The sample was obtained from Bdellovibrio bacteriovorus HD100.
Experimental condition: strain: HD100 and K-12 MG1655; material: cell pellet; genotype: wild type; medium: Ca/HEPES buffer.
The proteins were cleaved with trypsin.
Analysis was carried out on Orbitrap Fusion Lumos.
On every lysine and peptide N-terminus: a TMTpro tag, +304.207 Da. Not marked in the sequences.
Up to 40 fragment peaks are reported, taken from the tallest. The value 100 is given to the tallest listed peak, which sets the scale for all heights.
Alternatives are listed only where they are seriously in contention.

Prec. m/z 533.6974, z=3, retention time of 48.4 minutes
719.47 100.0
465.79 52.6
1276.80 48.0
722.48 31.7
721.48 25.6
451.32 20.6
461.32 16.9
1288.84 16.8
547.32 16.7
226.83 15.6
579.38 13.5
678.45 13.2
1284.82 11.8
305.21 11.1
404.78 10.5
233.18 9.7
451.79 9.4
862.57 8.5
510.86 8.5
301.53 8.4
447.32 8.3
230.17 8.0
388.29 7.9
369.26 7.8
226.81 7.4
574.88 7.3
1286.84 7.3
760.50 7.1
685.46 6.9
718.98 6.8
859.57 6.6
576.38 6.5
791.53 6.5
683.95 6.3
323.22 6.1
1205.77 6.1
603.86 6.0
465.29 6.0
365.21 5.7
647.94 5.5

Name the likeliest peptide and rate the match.
KALAGVK
Probability: 0.95

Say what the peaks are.
305.21 → intact tag
369.26 → b1^2+
404.78 → b2^2+
451.32 → y1
461.32 → b3^2+
574.88 → b6^2+
678.45 → y4
791.53 → y5
862.57 → y6

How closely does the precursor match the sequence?
Using the theoretical m/z of 533.6973, one obtains an error of +0.2 ppm.

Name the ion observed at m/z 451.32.
m/z: 451.32 | Ion: y1 | Description: the last residue (K), charge 1+